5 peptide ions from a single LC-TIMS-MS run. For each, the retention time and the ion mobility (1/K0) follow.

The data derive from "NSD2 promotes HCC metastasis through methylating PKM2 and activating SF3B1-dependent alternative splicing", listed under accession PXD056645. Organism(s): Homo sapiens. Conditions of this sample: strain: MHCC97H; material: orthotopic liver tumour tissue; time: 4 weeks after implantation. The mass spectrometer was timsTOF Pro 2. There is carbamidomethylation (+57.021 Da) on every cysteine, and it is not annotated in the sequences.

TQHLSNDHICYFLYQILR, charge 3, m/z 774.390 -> 1/K0 0.917, RT 52.9 min
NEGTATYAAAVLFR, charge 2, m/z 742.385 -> 1/K0 1.009, RT 46.0 min
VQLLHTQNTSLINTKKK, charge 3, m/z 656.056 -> 1/K0 0.951, RT 20.2 min
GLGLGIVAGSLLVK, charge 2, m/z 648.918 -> 1/K0 1.040, RT 55.3 min
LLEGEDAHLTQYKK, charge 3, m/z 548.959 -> 1/K0 0.839, RT 20.4 min